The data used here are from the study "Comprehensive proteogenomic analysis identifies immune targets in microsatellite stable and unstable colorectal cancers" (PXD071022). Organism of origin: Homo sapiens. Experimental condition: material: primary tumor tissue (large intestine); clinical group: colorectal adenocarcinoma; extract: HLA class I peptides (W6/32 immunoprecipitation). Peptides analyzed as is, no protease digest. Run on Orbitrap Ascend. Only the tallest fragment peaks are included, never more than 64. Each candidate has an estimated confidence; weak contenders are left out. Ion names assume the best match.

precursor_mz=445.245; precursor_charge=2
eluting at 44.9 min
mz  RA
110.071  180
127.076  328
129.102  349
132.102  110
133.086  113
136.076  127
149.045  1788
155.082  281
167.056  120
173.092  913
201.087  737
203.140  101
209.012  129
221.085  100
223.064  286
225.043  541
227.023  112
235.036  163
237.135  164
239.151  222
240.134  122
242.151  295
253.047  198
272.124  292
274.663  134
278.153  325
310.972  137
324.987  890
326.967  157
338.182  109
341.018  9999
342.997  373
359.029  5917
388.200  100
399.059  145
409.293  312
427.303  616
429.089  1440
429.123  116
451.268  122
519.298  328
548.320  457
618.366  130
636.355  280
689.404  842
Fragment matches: y(2) +KM at 278.15, y(4) +LQ at 519.30, y(5) +V at 618.37, y(6) +A at 689.40, b(2) +AE at 201.09, b(3) +A at 272.12, y(3)-H2O at 388.20, a(2) at 173.09
Assignment: AEAVLQKM
Reliability: 90%
Other contenders: none found
Mods: none; Formula: C38H68N10O12S; Calculated monoisotopic mass: 888.4739 Da; Cleavages seen: 4 of 7; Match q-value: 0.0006; Protein match: ATPase family AAA domain-containing protein 2 (ATAD2, Q6PL18); Protein positions: 181-188; Species: Homo sapiens; Stretches of unproven order: A1-E2, L5-Q6, K7-M8